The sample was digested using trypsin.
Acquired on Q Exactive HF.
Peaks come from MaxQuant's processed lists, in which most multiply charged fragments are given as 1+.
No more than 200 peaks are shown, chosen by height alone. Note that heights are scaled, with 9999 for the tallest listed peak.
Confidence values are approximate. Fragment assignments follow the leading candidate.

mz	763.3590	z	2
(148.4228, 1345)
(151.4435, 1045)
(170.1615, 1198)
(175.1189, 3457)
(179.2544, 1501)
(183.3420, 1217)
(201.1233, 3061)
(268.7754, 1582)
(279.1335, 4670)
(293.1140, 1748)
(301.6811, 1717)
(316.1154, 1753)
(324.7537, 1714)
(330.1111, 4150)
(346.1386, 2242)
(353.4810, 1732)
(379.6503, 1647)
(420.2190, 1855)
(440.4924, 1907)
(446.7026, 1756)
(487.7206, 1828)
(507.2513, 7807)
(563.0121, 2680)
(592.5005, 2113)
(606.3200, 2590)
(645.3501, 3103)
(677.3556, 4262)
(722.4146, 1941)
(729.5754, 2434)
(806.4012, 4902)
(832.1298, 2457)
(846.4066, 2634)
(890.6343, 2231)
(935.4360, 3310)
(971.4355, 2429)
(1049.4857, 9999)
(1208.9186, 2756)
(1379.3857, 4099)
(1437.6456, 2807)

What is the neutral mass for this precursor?
Neutral mass: 1524.703 Da; formula: (m/z − 1.00728) × 2.

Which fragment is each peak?
m/z 175.1189: y1
m/z 346.1386: b3-H2O
m/z 420.2190: y4
m/z 507.2513: y5
m/z 606.3200: y6
m/z 677.3556: y7
m/z 806.4012: y8
m/z 935.4360: y9
m/z 1049.4857: y10

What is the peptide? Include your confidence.
ESFLNEEAVSASSR
Probability: 99%